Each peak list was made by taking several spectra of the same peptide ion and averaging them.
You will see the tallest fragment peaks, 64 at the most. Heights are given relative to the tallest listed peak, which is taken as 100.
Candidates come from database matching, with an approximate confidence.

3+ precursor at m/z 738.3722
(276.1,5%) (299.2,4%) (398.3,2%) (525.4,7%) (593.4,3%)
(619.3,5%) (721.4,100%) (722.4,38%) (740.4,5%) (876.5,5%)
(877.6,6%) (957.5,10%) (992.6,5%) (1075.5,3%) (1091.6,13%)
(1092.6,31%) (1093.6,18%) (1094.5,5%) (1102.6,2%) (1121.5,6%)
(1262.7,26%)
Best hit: LLQGLQSC[+57.0215]GYVTTAPAAGSYR, fairly confident
Elemental formula: C96H153N27O31S
Theoretical neutral mass: 2212.0947 Da
Protein match: DNA-binding transcriptional repressor YiaJ (yiaJ, P37671)
Position in protein: 62-82
Order not fixed by the main ion series: L1-L5, Q6-S7, C8-G9, Y10-A14, P15-R21
Marked peaks:
b5: 525.4
y7: 721.4
y7 isotope: 722.4
b7: 740.4
y9-NH3: 876.5
b9: 957.5
y11-H2O: 1075.5
a10: 1092.6
b10-H2O: 1102.6

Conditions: The sample derives from Escherichia coli. For these spectra the fragmentation method was HCD. Fragments were measured at unit resolution, so match them within 0.5 m/z.